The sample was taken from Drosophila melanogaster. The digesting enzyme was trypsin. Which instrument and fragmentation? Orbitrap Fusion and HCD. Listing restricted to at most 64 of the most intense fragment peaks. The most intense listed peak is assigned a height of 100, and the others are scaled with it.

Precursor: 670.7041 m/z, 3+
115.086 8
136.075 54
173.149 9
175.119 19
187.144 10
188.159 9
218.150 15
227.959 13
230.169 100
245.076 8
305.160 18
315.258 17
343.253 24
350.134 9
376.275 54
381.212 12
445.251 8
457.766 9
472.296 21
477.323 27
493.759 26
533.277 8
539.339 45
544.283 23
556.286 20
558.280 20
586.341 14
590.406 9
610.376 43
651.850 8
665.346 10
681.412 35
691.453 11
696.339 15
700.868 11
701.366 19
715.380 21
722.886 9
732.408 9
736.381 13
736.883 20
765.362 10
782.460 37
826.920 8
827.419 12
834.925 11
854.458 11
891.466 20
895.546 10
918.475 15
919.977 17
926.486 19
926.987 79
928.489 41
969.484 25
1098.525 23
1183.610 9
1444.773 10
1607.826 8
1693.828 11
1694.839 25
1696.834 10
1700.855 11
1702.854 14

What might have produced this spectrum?
#1 (+229.16)-LENERDELTAAYK(+229.16) - 0.99

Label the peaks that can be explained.
mz,ion
376.275,y1
539.339,y2
610.376,y3
681.412,y4
782.460,y5
895.546,y6
343.253,b1
472.296,b2
586.341,b3
715.380,b4
493.759,b6++
558.280,b7++
665.346,b9++
700.868,b10++
736.381,b11++
854.458,b5-NH3
969.484,b6-NH3
1098.525,b7-NH3
315.258,a1
245.076,internal-DE
136.075,immonium Y
230.169,cleaved tag
736.883,b11++ 13C

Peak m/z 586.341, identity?
m/z 586.341 is labelled b3, which refers to the first 3 residues (LEN), charge 1+.